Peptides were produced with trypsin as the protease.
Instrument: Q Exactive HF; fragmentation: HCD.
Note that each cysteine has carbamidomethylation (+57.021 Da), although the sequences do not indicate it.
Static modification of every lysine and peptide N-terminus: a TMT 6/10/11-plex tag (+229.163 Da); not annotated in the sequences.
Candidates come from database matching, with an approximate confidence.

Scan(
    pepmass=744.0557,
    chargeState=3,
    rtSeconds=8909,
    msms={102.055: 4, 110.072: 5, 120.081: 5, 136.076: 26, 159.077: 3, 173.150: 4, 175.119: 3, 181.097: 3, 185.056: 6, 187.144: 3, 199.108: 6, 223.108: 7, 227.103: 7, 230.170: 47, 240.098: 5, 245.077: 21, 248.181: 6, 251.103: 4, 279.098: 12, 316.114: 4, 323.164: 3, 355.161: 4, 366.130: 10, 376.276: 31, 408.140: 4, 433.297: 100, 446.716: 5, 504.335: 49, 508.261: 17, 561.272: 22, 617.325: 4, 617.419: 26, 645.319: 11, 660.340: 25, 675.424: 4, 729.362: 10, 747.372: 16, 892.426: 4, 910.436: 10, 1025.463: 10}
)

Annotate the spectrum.
- y(2), 433.30
- y(3), 504.34
- intact tag, 230.17
- y(1), 376.28
- y(4), 617.42
- Y immonium, 136.08
- b(4), 660.34
- b(3), 561.27
- int. ED, 245.08
- b(5), 747.37
- int. YD, 279.10
- b(6), 910.44
- b(5)-H2O, 729.36
- int. SYD, 366.13
- b(7), 1025.46
- int. SY-CO, 223.11
- int. SY, 251.10
- int. YDE, 408.14
- int. DEA, 316.11
- b(6)-H2O, 892.43
- E immonium, 102.06
- int. AS, 159.08

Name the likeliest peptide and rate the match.
SEDVSYDEASSTLIAGK
Estimated confidence: very high, 99%

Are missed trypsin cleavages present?
Zero missed sites.

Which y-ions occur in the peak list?
y1, y2, y3 and y4.

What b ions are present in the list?
b3, b4, b5, b6 and b7.